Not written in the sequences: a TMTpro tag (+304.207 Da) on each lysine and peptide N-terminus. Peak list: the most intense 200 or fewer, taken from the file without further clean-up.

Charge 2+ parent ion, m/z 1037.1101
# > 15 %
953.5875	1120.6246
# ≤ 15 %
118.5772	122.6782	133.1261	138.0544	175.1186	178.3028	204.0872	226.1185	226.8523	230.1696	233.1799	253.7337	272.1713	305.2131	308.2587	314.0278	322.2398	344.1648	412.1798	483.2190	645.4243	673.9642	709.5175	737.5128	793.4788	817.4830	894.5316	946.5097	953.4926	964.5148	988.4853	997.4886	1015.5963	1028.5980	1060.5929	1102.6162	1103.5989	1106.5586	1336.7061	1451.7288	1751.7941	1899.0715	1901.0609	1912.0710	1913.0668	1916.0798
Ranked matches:
  KTDPETGKER (0.98)
Precursor mass error: +0.4 ppm | Bonds covered: 5 of 9 | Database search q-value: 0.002 | Organism: Mus musculus
Identified fragments:
* 175.1186 = y1+
* 305.2131 = tag ion
* 709.5175 = a1+
* 737.5128 = b1+
* 793.4788 = y4+
* 894.5316 = y5+
* 946.5097 = int(PETGKE)
* 953.5875 = b3+
* 1028.5980 = precursor-NH3++
* 1102.6162 = y7-H2O+
* 1103.5989 = y7-NH3+
* 1120.6246 = y7+
* 1336.7061 = y9+
* 1899.0715 = b9+

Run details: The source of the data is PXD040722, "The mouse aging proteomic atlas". Species of origin: Mus musculus. Recorded for this sample: strain: C57BL/6J; genotype: wild type; mixed in run: ages 6, 15, 24 and 30 months. Digestion protease: trypsin. Instrument of acquisition: Orbitrap Fusion Lumos.